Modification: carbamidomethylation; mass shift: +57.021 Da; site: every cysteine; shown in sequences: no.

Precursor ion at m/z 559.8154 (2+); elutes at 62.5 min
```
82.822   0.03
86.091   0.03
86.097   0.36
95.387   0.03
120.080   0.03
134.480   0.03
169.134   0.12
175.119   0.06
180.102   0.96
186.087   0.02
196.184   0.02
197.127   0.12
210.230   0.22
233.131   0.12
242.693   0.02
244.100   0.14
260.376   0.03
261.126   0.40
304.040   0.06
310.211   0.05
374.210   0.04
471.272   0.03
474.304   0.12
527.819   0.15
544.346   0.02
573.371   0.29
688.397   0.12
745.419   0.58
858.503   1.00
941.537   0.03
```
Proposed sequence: LM[Oxidation]LGDVSVLR
Assignment confidence: 99%
Molecular formula: C48H87N13O15S | Precursor error: -0.3 ppm | Matched intensity: 66% | Residues the ladder does not order: L1-M2, S7-L9
Annotated peaks:
| m/z | ion |
|---|---|
| 858.503 | y8 |
| 745.419 | y7 |
| 261.126 | b2 |
| 86.097 | imm L/I |
| 573.371 | y5 |
| 527.819 | precursor-CH4SO++ |
| 688.397 | y6 |
| 474.304 | y4 |
| 233.131 | a2 |
| 197.127 | b2-CH4SO |
| 175.119 | y1 |
| 310.211 | b3-CH4SO |
| 374.210 | b3 |
| 941.537 | y9-CH4SO |

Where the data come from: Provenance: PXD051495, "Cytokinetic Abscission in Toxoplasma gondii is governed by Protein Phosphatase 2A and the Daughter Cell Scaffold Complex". The sample originates from Toxoplasma gondii. The proteins underwent trypsin digestion. Mass spectrometer: Q Exactive HF.